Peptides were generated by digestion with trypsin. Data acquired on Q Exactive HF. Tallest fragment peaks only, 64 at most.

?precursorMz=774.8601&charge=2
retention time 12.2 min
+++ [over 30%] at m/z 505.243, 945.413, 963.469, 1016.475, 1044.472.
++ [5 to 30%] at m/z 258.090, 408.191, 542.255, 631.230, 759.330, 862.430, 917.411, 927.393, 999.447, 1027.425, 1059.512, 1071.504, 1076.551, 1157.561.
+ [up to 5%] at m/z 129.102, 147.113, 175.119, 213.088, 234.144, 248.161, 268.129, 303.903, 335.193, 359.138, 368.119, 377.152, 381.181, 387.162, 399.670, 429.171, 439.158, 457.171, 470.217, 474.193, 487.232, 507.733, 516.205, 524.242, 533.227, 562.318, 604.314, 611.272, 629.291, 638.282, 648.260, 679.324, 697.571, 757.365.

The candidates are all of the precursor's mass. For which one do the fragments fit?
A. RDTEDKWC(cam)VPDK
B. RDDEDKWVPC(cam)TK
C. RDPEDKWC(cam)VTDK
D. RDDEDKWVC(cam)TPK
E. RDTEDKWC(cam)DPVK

B; RDDEDKWVPC(cam)TK. The b and y ions that match come to 2 for A, 11 for B, 1 for C, 9 for D and 2 for E.

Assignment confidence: very high, 99%
Explained peaks:
y1-H2O	129.10
y1	147.11
y2	248.16
int(PC(cam))	258.09
int(PC(cam)T)	359.14
b3	387.16
y3	408.19
y4-H2O	487.23
y4	505.24
b4	516.21
y5	604.31
b5	631.23
b6	759.33
a7	917.41
b7-H2O	927.39
b7	945.41
a8	1016.48
b8	1044.47